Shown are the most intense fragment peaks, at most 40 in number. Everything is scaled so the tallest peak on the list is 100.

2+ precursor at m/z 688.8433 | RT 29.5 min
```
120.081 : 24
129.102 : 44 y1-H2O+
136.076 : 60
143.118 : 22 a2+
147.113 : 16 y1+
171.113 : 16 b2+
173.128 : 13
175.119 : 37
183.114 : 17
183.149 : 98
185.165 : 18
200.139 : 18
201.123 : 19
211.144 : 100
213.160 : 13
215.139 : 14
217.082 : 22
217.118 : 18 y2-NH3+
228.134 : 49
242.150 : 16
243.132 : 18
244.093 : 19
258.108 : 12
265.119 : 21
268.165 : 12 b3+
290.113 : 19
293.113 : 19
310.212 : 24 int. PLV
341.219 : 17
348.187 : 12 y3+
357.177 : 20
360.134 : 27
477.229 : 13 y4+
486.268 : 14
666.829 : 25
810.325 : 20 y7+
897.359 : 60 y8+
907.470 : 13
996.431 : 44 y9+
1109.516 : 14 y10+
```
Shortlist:
1. VAPLVSSMDENSK [very high]
Calculated mass: 1375.6653 Da
Error: +4.9 ppm
Matched intensity: 30%
Backbone bonds with an ion: 8 of 12
Source protein: Short/branched chain specific acyl-CoA dehydrogenase, mitochondrial (Acadsb, Q9DBL1)
Location: 76-88
Species: Mus musculus
Peptide ends: one end was not made by the enzyme
Residues whose order the peaks leave open: V1-A2, S7-D9, N11-S12

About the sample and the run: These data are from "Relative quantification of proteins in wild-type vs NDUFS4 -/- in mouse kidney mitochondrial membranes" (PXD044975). Sample: Mus musculus. The sample: material: kidney mitochondrial membranes; genotype: Ndufs4 knockout (-/-); health: Leigh syndrome model; time: age 4-5 weeks. The proteins were cleaved with trypsin. Fragmentation was carried out by HCD, with Q Exactive HF as the instrument.